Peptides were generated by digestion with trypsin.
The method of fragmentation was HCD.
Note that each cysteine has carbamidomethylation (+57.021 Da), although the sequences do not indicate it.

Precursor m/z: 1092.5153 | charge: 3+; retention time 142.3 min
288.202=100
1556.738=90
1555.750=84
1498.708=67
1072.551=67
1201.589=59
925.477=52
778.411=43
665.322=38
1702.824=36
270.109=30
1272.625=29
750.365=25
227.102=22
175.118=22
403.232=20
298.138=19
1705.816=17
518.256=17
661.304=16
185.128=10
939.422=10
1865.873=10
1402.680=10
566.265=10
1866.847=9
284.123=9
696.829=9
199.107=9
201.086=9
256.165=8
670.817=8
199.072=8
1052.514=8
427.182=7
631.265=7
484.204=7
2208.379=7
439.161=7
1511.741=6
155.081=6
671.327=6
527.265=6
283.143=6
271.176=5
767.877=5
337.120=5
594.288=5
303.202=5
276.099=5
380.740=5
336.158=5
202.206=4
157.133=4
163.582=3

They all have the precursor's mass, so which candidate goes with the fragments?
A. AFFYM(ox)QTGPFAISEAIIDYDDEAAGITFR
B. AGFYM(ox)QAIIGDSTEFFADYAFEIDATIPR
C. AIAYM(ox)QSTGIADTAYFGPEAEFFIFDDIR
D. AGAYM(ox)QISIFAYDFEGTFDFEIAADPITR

AIAYM(ox)QSTGIADTAYFGPEAEFFIFDDIR, candidate C. b and y ions matched to peaks: 1 for A, 2 for B, 19 for C and 1 for D.

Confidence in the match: 99%
Assignments: int. GP (155.081), a2 (157.133), y1 (175.118), b2 (185.128), int. PE-CO (199.107), int. EA (201.086), int. PE (227.102), b3 (256.165), y2-NH3 (271.176), int. M(ox)Q (276.099), int. GPE (284.123), y2 (288.202), int. PEA (298.138), int. TAY (336.158), y3 (403.232), int. PEAE (427.182), int. YM(ox)Q (439.161), y4 (518.256), b5 (566.265), y5 (665.322), y6 (778.411), y7 (925.477), b9 (939.422), b10 (1052.514), y8 (1072.551), y9 (1201.589), y10 (1272.625), y12 (1498.708), y13 (1555.750), y14 (1702.824), y15 (1865.873)